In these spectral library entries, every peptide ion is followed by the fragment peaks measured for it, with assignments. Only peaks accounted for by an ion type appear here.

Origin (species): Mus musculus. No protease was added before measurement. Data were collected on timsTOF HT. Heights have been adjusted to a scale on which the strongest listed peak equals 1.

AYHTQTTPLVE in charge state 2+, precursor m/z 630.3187
247.134=0.10 "y2"
441.710=0.39 "b8-H2O^2"
450.719=0.48 "b8^2"
457.265=0.23 "y4"
473.214=0.10 "b4"
507.265=0.21 "b9^2"
556.796=0.17 "b10^2"
583.262=0.14 "b5-H2O"
601.275=0.32 "b5"
702.328=0.10 "b6"
785.359=0.35 "b7-H2O"
786.335=0.12 "b7-NH3"
803.368=0.62 "b7"
1013.503=1.00 "b9"
1112.584=0.17 "b10"
Certainty: very strong, 99%

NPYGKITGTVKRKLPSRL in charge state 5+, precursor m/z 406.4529
375.233=0.15 "y3"
415.165=0.22 "b4-NH3"
418.943=0.18 "y11^3"
435.284=0.14 "y7^2"
452.621=0.17 "y12^3"
472.291=0.65 "y4"
499.342=0.27 "y8^2"
540.357=0.07 "y9-NH3^2"
548.871=0.20 "y9^2"
552.016=0.08 "y15^3"
567.356=0.09 "y5-H2O"
599.389=0.15 "y10^2"
619.391=0.17 "y11-NH3^2"
627.907=1.00 "y11^2"
678.429=0.72 "y12^2"
678.928=0.85 "y12^2 isotope"
713.467=0.13 "y6"
734.967=0.14 "y13^2"
Certainty: strong, 90%

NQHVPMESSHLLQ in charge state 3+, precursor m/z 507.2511
312.131=0.05 "internal SSH"
345.653=0.05 "b6-NH3^2"
380.167=0.11 "b3"
398.198=0.05 "y7-H2O^2"
418.685=0.08 "b7^2"
441.176=0.06 "internal ESSH"
462.203=0.05 "b8^2"
462.214=0.09 "b4-NH3"
479.237=1.00 "b4"
512.749=0.06 "y9-NH3^2"
521.258=0.05 "y9^2"
565.254=0.12 "b10-H2O^2"
574.252=0.29 "b10^2"
574.752=0.31 "b10^2 isotope"
597.341=0.11 "y5"
630.795=0.24 "b11^2"
667.341=0.22 "y6-NH3"
669.272=0.05 "internal PMESSH"
684.372=0.45 "y6"
687.339=0.07 "b12^2"
707.333=0.13 "b6"
813.409=0.60 "y7"
Certainty: very strong, 99%

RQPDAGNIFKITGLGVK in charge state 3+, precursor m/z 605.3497
426.727=0.19 "b8^2"
497.246=0.53 "b4"
574.357=0.54 "y6"
599.353=0.25 "parent-H2O^3"
625.304=0.13 "b6"
662.847=0.11 "b12-NH3^2"
671.368=0.17 "b12^2"
687.445=0.78 "y7"
699.884=0.18 "b13^2"
739.350=1.00 "b7"
815.535=0.57 "y8"
824.440=0.40 "a8"
852.429=0.33 "b8"
962.604=0.43 "y9"
999.505=0.20 "b9"
Certainty: very strong, 99%